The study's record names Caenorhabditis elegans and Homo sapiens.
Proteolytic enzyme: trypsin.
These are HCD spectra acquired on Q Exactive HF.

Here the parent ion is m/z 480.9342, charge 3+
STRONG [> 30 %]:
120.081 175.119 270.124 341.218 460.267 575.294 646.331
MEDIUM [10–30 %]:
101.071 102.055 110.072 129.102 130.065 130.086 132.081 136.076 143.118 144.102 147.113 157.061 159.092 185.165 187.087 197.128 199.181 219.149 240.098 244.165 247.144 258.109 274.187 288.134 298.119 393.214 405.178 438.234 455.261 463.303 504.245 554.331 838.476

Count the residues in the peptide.
Number of residues: 14.

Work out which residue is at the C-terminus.
Lysine, K.

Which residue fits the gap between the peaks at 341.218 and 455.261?
Peak-to-peak difference 114.043; matches asparagine (N), residue mass 114.043.

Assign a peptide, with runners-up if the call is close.
VFEQVGGGLVNPPK
Probability: 99%
Lower-ranked matches: none

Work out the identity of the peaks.
  147.113 y1+
  244.165 y2+
  341.218 y3+
  455.261 y4+
  554.331 y5+
  838.476 y9+
  247.144 b2+
  504.245 b4+
  129.102 y1-H2O+
  130.086 y1-NH3+
  438.234 y4-NH3+
  219.149 a2+
  405.178 int FEQ
  101.071 immonium Q
  102.055 immonium E
  120.081 immonium F

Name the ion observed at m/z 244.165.
Ion y2+ is the peak at m/z 244.165: the last 2 residues (PK), charge 1+.

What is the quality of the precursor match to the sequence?
A theoretical m/z of 480.9330 puts the error at +2.4 ppm.